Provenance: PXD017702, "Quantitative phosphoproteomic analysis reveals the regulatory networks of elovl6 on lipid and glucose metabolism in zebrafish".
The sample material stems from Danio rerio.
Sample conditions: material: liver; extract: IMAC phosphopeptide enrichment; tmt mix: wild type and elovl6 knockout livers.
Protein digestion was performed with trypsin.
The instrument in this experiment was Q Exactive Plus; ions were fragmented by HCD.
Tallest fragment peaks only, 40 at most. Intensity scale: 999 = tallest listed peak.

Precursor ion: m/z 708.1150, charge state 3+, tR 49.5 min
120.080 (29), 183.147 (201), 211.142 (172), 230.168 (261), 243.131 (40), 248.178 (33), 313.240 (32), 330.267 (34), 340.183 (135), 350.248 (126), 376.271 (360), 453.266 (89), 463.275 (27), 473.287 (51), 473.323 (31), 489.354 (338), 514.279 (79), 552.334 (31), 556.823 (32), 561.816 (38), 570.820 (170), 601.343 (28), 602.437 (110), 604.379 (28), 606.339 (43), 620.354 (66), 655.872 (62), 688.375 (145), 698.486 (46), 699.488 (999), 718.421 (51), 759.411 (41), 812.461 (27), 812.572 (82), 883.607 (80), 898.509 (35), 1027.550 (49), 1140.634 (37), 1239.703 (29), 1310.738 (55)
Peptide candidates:
- SQDK(tmt)PIELVALPLLK(tmt) (prob. 0.99)
Bond coverage: 10 of 14; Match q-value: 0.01; Precursor neutral mass: 2121.323 Da; Order not shown by the fragments: S1-K4, P5-I6
Ions assigned:
120.080 29 ?
183.147 201 int. PI-CO
211.142 172 int. PI
230.168 261 intact tag
243.131 40 int. IE
248.178 33 ?
313.240 32 ?
330.267 34 ?
340.183 135 int. PIE
350.248 126 y4²⁺
376.271 360 y1
453.266 89 int. PIEL
463.275 27 ?
473.287 51 int. DK(tmt)
473.323 31 ?
489.354 338 y2
514.279 79 b7²⁺
552.334 31 int. PIELV
556.823 32 ?
561.816 38 b8-H2O²⁺
570.820 170 b8²⁺
601.343 28 int. QDK(tmt)
602.437 110 y3
604.379 28 ?
606.339 43 ?
620.354 66 b9²⁺
655.872 62 b10²⁺
688.375 145 b4
698.486 46 ?
699.488 999 y4
718.421 51 ?
759.411 41 ?
812.461 27 ?
812.572 82 y5
883.607 80 y6
898.509 35 b6
1027.550 49 b7
1140.634 37 b8
1239.703 29 b9
1310.738 55 b10